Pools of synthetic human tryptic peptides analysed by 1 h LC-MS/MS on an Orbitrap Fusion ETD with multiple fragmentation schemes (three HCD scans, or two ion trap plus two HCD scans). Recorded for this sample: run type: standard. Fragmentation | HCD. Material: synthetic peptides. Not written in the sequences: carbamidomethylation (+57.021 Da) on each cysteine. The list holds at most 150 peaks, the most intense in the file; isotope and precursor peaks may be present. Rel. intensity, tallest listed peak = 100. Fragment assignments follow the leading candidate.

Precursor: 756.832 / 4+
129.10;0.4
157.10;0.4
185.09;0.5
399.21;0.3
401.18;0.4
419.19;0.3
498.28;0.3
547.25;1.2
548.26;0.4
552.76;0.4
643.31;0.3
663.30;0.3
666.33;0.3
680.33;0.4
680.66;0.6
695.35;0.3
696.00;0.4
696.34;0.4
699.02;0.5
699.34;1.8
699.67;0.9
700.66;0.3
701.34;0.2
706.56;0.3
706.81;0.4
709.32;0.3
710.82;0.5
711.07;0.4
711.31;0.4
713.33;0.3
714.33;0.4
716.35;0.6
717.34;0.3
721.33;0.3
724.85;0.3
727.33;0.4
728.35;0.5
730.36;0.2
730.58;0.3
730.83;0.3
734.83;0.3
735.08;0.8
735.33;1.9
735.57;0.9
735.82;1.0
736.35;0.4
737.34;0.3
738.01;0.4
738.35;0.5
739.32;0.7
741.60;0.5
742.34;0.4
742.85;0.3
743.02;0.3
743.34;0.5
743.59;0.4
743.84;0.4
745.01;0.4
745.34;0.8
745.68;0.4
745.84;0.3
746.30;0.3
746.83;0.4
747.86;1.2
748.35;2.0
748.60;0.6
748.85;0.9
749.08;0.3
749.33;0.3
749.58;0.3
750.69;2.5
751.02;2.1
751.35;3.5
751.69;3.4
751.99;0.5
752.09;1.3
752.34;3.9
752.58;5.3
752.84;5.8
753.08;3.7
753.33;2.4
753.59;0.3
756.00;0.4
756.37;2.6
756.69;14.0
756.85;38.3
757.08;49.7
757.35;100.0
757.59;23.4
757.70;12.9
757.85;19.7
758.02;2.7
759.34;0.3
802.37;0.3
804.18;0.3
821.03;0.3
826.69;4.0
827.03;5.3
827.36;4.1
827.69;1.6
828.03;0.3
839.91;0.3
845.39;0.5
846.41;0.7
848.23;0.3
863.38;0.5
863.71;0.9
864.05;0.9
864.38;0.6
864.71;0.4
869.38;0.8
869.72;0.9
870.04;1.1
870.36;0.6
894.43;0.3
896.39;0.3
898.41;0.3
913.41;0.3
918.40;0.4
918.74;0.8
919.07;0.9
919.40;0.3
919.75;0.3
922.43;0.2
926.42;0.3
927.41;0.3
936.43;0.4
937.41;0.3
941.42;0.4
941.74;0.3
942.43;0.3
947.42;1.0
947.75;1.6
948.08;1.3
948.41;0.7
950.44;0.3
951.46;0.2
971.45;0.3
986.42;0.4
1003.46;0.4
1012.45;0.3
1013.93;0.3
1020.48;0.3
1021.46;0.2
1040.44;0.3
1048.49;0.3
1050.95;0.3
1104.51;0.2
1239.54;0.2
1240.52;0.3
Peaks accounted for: 399.21 -> y3+, 498.28 -> y4+, 716.35 -> y6+, 845.39 -> y7+, 1003.46 -> y9+, 1104.51 -> y10+, 552.76 -> y10++, 1239.54 -> y23++, 826.69 -> y23+++, 869.38 -> y24+++, 918.40 -> y25+++, 947.42 -> y26+++, 185.09 -> b2+, 419.19 -> b4+, 547.25 -> b5+, 759.34 -> b7+, 896.39 -> b17++, 699.34 -> y6-NH3+, 986.42 -> y9-NH3+, 401.18 -> b4-H2O+, 157.10 -> a2+, 752.34 -> p-H2O++++, 752.58 -> p-NH3++++, 548.26 -> b5+ iso1, 752.84 -> p-NH3++++ iso1, 753.08 -> p-NH3++++ iso2, 753.33 -> p-NH3++++ iso3, 827.03 -> y23+++ iso1, 827.36 -> y23+++ iso2, 827.69 -> y23+++ iso3, 869.72 -> y24+++ iso1, 870.04 -> y24+++ iso2, 918.74 -> y25+++ iso1, 919.07 -> y25+++ iso2, 919.40 -> y25+++ iso3, 947.75 -> y26+++ iso1, 948.08 -> y26+++ iso2, 948.41 -> y26+++ iso3
Possible identities:
1. SPSFQPDVASSRDGMDNETGTESMVSHR 90%
Molecular formula: C121H190N38O49S2
Matched intensity: 15%
Bonds covered: 12 of 27
Observed mass: 3023.299 Da